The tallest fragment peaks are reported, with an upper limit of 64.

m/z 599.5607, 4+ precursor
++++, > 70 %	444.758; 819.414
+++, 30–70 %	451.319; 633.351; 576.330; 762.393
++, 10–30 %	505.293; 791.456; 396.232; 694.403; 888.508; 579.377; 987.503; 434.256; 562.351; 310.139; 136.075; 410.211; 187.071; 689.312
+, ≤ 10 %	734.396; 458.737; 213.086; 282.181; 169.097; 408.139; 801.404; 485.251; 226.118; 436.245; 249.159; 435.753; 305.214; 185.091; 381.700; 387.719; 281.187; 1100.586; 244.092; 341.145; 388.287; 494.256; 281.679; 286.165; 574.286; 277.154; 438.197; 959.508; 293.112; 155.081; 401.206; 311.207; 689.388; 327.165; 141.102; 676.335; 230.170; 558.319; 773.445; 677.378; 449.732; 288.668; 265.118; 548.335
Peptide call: (tmtpro)-EAAGEGPALYEDPPDQK(tmtpro) [0.99]
Mods: a TMTpro tag on the N-terminus and a TMTpro tag on K17; Formula: C93[13C]14H165N21[15N]4O36; Calculated monoisotopic mass: 2394.2200 Da; Precursor error: -2.6 ppm; Backbone bonds with an ion: 13 of 16; Source protein: DNA repair nuclease/redox regulator APEX1 (APEX1, P27695); Location: 36-52; Protein's organism: Homo sapiens; Observed mass: 2394.214 Da
Annotated peaks: y1 at 451.319, y2 at 579.377, y3 at 694.403, y4 at 791.456, y4++ at 396.232, y5 at 888.508, y5++ at 444.758, b1 at 434.256, b2 at 505.293, b3 at 576.330, b4 at 633.351, b5 at 762.393, b6 at 819.414, b8 at 987.503, b9 at 1100.586, y2-NH3 at 562.351, y2-NH3++ at 281.679, y3-NH3 at 677.378, y4-H2O at 773.445, y4-NH3++ at 387.719, y5-H2O++ at 435.753, y5-NH3++ at 436.245, b3-H2O at 558.319, b6-H2O at 801.404, a3 at 548.335, a5 at 734.396, a8 at 959.508, int PA-CO at 141.102, int GP at 155.081, int PA at 169.097, int DP-CO at 185.091, int GE at 187.071, int DP at 213.086, int GPA at 226.118, int DQ at 244.092, int LY-CO at 249.159, int YE-CO at 265.118, int LY at 277.154, int PAL at 282.181, int YE at 293.112, int DPP at 310.139, int PDQ at 341.145, int YED at 408.139, int PPDQ at 438.197, int PALYE at 574.286, int PALYED at 689.312, Imm-Y at 136.075, intact tag at 305.214

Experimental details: Source organism: Homo sapiens. The study asks why Merkel cell carcinoma cells are sensitive to PRMT5 inhibition. Cells were treated with a PRMT5 inhibitor for 4, 8 or 12 days and profiled by multiplexed TMT proteomics, alongside CRISPR screening and transcriptome analysis of detained intron splicing. Sample conditions: material: Merkel cell carcinoma cells. The digestion used trypsin. Fragmentation was carried out by HCD, with Orbitrap Eclipse as the instrument.